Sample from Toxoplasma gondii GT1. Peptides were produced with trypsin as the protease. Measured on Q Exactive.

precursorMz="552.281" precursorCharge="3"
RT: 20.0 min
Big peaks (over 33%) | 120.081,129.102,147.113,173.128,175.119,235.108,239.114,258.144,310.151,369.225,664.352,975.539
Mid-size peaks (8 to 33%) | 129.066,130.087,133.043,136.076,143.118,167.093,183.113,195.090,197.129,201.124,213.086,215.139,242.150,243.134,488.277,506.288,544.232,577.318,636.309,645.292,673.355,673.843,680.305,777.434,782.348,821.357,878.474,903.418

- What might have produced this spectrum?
  1. THAPDGTPTLSAHPPR: 99%

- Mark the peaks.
  173.128 [int. LS-CO], 175.119 [y1], 183.113 [int. LS-H2O], 197.129 [int. TL-H2O], 201.124 [int. LS], 213.086 [int. PD], 215.139 [int. TL], 239.114 [b2], 310.151 [b3], 369.225 [y3], 488.277 [y9^2], 506.288 [y4], 577.318 [y5], 664.352 [y6], 673.355 [y13^2], 680.305 [b7], 777.434 [y7], 878.474 [y8], 975.539 [y9]